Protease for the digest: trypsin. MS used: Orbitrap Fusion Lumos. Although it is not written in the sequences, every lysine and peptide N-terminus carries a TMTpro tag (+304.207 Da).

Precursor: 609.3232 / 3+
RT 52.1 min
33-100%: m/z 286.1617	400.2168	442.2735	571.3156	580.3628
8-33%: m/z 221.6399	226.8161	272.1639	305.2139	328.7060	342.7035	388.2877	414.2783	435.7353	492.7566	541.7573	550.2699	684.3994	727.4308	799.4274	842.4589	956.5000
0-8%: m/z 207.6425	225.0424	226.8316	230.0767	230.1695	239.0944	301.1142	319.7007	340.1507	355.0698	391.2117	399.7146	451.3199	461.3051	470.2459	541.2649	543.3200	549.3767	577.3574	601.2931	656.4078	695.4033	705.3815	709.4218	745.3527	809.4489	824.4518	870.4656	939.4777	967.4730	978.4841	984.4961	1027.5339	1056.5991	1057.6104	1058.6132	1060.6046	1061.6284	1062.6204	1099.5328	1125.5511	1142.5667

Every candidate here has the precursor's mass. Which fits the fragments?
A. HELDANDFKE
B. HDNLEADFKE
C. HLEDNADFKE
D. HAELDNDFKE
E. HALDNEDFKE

Best fit: A
Counting the matched b and y ions gives 19 for A, 9 for B, 15 for C, 12 for D and 9 for E.

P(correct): 99%
Peak labels:
ion	m/z
y2	580.36
y3	727.43
y4	842.46
y5	956.50
y6	1027.53
y7	1142.57
b1	442.27
b1^2	221.64
b2	571.32
b2^2	286.16
b3	684.40
b3^2	342.70
b4	799.43
b4^2	400.22
b5	870.47
b5^2	435.74
b6^2	492.76
b7	1099.53
b7^2	550.27
y3-H2O	709.42
y4-H2O	824.45
y5-NH3	939.48
b4-H2O^2	391.21
b6-NH3	967.47
b7-H2O^2	541.26
b7-NH3^2	541.76
a1	414.28
a2	543.32
a3	656.41
internal-ND	230.08
internal-DAN	301.11
internal-DFK	695.40
internal-NDFK	809.45
whole tag	305.21